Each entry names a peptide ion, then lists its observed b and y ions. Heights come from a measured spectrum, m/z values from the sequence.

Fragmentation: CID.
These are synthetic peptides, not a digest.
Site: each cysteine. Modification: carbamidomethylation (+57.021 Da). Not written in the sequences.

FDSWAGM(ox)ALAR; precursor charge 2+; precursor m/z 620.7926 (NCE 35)
246.156	18	y2
263.103	16	b2
317.671	3	y6²⁺
350.135	10	b3
353.189	2	y7²⁺
359.240	10	y3
430.277	17	y4
446.229	9	y8²⁺
489.745	24	y9²⁺
536.214	28	b4
547.258	11	y10²⁺
577.313	13	y5
607.251	42	b5
634.334	100	y6
664.273	9	b6
705.371	85	y7
811.308	9	b7
882.345	6	b8
891.451	18	y8
978.483	42	y9
995.429	15	b9
1066.466	8	b10
1093.510	8	y10

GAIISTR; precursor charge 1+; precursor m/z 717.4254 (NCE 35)
242.150	100	b3
276.167	36	y2
355.234	77	b4
363.199	31	y3
442.266	44	b5
476.283	39	y4
543.314	19	b6
589.367	24	y5
660.404	7	y6

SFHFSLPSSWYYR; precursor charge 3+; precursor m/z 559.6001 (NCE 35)
338.182	22	y2
344.166	19	y4²⁺
360.179	7	b6²⁺
387.682	26	y5²⁺
408.706	19	b7²⁺
452.222	19	b8²⁺
479.725	100	y7²⁺
495.738	26	b9²⁺
501.246	81	y3
536.267	7	y8²⁺
579.783	52	y9²⁺
588.777	19	b10²⁺
606.267	4	b5
670.309	19	b11²⁺
687.325	59	y4
719.351	89	b6
721.846	4	y11²⁺
751.841	4	b12²⁺
774.357	19	y5
861.389	15	y6
903.436	11	b8
958.442	7	y7
990.468	7	b9

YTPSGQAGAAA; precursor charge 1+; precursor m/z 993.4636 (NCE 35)
488.246	2	y6
545.268	2	y7
634.283	6	b6
705.320	6	b7
729.353	100	y9
762.342	3	b8
830.400	1	y10
833.379	29	b9
904.416	50	b10

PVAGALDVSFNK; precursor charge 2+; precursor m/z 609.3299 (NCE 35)
197.128	14	b2
261.156	2	y2
268.166	10	b3
325.187	4	b4
355.179	2	y6²⁺
396.224	13	b5
408.224	6	y3
447.240	1	y8²⁺
495.256	35	y4
509.308	14	b6
511.269	1	y10²⁺
560.803	3	y11²⁺
594.325	13	y5
624.335	8	b7
709.352	19	y6
723.404	33	b8
810.436	5	b9
822.436	25	y7
893.473	7	y8
950.494	33	y9
957.504	3	b10
1021.531	100	y10
1071.547	3	b11
1120.600	6	y11

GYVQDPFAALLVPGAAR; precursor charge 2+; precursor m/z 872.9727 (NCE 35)
320.160	2	b3
471.267	100	y5
563.246	6	b5
570.336	35	y6
683.420	17	y7
713.396	4	y14²⁺
762.930	3	y15²⁺
796.504	15	y8
807.367	4	b7
867.541	6	y9
938.578	5	y10
949.441	10	b9
1062.526	11	b10
1085.647	2	y11
1175.609	23	b11
1182.699	33	y12
1274.678	73	b12
1297.726	9	y13
1425.785	2	y14
1499.789	1	b15

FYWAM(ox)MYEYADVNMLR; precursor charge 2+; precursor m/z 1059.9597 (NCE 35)
419.243	10	y3
497.218	10	b3
533.286	80	y4
568.255	20	b4
632.355	50	y5
715.291	30	b5
747.382	100	y6
776.336	20	y12²⁺
818.419	90	y7
846.331	50	b6
904.894	40	y14²⁺
981.482	100	y8
986.426	20	y15²⁺
1009.395	60	b7
1110.525	100	y9
1138.437	40	b8
1273.588	90	y10
1301.501	30	b9
1372.538	60	b10
1404.629	40	y11
1487.565	20	b11
1551.664	40	y12
1586.633	30	b12
1622.701	30	y13
1831.716	20	b14

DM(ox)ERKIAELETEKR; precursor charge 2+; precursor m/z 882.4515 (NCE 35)
303.214	12	y2
533.304	11	y4
548.213	2	b4
662.347	2	y5
676.308	1	b5
686.899	15	y11²⁺
751.420	4	y12²⁺
775.431	16	y6
789.392	1	b6
795.396	3	b13²⁺
824.938	100	y13²⁺
860.429	7	b7
904.473	2	y7
975.511	5	y8
989.472	6	b8
1088.595	3	y9
1216.690	8	y10
1231.599	6	b10
1461.689	12	b12
1589.784	14	b13

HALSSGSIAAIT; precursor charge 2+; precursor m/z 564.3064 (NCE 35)
233.150	2	y2
412.717	2	b9²⁺
448.235	18	b10²⁺
496.251	19	b5
504.777	100	b11²⁺
753.389	1	b8
824.426	2	b9
895.463	13	b10

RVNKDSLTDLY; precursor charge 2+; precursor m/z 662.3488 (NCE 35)
256.177	4	b2
295.165	12	y2
307.174	2	b5²⁺
350.690	3	b6²⁺
370.220	13	b3
407.233	4	b7²⁺
410.192	1	y3
457.756	15	b8²⁺
477.743	1	y8²⁺
498.315	20	b4
511.240	4	y4
515.270	90	b9²⁺
534.764	1	y9²⁺
571.812	100	b10²⁺
584.298	1	y10²⁺
613.342	40	b5
624.324	3	y5
700.374	7	b6
711.356	4	y6
813.458	24	b7
914.505	12	b8
954.478	2	y8
1029.532	19	b9
1142.616	4	b10

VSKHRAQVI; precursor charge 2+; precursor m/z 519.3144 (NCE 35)
231.170	5	y2
315.203	6	b3
359.229	2	y3
362.217	10	y6²⁺
404.233	46	b7²⁺
426.264	24	y7²⁺
430.266	3	y4
452.262	2	b4
453.767	100	b8²⁺
469.780	38	y8²⁺
586.367	20	y5
608.363	8	b5
679.400	8	b6
723.426	82	y6
807.458	8	b7
851.521	5	y7